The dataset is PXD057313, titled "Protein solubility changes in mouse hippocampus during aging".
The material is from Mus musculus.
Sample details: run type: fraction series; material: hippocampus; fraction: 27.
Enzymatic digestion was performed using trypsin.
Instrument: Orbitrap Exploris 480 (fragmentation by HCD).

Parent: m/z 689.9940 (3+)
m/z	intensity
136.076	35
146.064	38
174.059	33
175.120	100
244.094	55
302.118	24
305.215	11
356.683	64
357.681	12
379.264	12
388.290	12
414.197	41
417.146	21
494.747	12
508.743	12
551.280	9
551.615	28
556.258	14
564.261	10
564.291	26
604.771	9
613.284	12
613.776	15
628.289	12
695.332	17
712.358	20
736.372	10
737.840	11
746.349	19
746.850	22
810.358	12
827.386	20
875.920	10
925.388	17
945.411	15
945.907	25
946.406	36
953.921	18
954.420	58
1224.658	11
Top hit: [Acetyl]-MQDYNK[TMTpro]DDMSYRR
Match confidence: 0.99
Modified residues: acetylation on the N-terminus and a TMTpro tag on K6; Formula: C80[13C]7H135N23[15N]2O29S2; Monoisotopic mass: 2066.9475 Da; Precursor error: +6.1 ppm; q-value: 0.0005; Neutral mass: 2066.960 Da
Fragment matches: 136.076 -> imm(Y) | 146.064 -> a1 | 174.059 -> b1 | 175.120 -> y1 | 244.094 -> int QD | 302.118 -> b2 | 305.215 -> intact tag | 356.683 -> y5^2+ | 414.197 -> y6^2+ | 417.146 -> b3 | 551.280 -> y10^3+ | 564.291 -> y4-NH3 | 695.332 -> y5-NH3 | 712.358 -> y5 | 736.372 -> y9-NH3^2+ | 810.358 -> y6-NH3 | 827.386 -> y6 | 925.388 -> y7-NH3